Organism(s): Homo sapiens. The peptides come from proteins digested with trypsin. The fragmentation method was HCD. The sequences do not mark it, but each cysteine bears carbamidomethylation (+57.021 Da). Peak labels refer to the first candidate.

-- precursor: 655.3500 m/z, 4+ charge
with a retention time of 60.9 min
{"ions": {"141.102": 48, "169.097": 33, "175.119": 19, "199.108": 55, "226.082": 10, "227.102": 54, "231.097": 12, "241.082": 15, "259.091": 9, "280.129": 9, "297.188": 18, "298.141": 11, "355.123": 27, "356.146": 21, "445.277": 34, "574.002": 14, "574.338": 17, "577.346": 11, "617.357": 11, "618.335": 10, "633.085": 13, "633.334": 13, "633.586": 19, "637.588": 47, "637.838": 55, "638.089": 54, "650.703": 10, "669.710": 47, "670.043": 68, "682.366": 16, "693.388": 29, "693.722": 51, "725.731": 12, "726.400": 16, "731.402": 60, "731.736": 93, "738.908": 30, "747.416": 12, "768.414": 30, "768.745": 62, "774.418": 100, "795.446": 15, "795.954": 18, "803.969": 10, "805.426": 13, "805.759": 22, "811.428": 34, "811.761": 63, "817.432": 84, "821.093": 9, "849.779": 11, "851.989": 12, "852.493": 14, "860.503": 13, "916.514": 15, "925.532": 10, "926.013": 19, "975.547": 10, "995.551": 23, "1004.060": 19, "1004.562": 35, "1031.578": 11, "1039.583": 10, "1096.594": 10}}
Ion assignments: a2 at 141.10; b2 at 169.10; y1 at 175.12; internal PE-CO at 199.11; internal PE at 227.10; internal TE at 231.10; internal EE-H2O at 241.08; internal EE at 259.09; b3-H2O at 280.13; y7+++ at 297.19; b3 at 298.14; internal PEE at 356.15; y7++ at 445.28; y14+++ at 574.00; y14+++ 13C at 574.34; y5 at 577.35; y10-NH3++ at 618.34; y22++++ at 637.59; y22++++ 13C at 637.84; y22++++ 13C2 at 638.09; y16+++ at 650.70; y17+++ at 669.71; y17+++ 13C at 670.04; y11-NH3++ at 682.37; y18+++ at 693.39; y18+++ 13C at 693.72; y19+++ at 731.40; y19+++ 13C at 731.74; y12-NH3++ at 738.91; y12++ at 747.42; y20+++ at 774.42; y13-NH3++ at 795.45; y13-NH3++ 13C at 795.95; y13++ at 803.97; y21+++ at 817.43; y22+++ at 849.78; y14-NH3++ at 851.99; y14-NH3++ 13C at 852.49; y14++ at 860.50; y15-NH3++ at 916.51; y16++ at 975.55; y17-NH3++ at 995.55; y17++ at 1004.06; y17++ 13C at 1004.56; y18++ at 1039.58; y19++ at 1096.59
Suggested sequence: APEENAGTELLLQSFERRFLAAR [very strong]
Formula: C115H184N34O36; Error: +3.7 ppm; Explained intensity: 78%; Bonds covered: 13 of 22; Protein's organism: Homo sapiens; Residues whose order the peaks leave open: T8-E9, L12-E16, F19-A22